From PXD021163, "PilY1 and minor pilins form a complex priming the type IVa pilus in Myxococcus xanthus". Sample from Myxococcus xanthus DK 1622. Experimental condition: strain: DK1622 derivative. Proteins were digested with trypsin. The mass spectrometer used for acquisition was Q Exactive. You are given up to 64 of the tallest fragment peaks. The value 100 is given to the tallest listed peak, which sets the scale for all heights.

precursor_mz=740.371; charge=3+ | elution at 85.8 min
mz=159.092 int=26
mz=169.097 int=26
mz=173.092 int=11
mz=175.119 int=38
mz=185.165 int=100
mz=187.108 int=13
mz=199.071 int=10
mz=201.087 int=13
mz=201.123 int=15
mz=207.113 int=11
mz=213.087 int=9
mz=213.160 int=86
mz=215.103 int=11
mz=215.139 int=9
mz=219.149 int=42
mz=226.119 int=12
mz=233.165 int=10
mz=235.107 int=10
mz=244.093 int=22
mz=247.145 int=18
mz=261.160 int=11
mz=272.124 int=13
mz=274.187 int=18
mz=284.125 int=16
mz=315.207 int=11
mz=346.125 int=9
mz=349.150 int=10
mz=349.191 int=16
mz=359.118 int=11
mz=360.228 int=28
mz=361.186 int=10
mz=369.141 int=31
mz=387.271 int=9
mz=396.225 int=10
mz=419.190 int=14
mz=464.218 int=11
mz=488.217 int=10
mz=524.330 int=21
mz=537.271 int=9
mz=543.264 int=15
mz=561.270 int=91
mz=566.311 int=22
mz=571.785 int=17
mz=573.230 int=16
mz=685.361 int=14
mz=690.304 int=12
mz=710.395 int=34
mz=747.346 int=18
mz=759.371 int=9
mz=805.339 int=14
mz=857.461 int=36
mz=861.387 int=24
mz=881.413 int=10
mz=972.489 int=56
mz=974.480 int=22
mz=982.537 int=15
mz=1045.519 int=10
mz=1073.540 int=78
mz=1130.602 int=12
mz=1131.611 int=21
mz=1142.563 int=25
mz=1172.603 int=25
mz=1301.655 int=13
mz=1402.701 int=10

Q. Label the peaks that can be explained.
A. y_1 = 175.119 | y_2 = 274.187 | y_3 = 387.271 | y_4 = 524.330 | y_6 = 710.395 | y_7 = 857.461 | y_8 = 972.489 | y_9 = 1073.540 | y_9 2+ = 537.271 | y_10 = 1172.603 | y_11 = 1301.655 | y_12 = 1402.701 | y_13 2+ = 759.371 | b_2 = 213.160 | b_3 = 360.228 | b_6-NH3 = 685.361 | a_2 = 185.165 | int(VT) = 201.123 | int(FV-CO) = 219.149 | int(LF-CO) = 233.165 | int(NE) = 244.093 | int(FV) = 247.145 | int(LF) = 261.160 | int(EDT) = 346.125 | int(NED) = 359.118 | int(FVN) = 361.186

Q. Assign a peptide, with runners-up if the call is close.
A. VLFVNEDTEVTN[Deamidated]FGEHLVR (99%)

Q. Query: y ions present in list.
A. y1, y2, y3, y4, y6, y7, y8, y9, y10, y11, y12 and y13.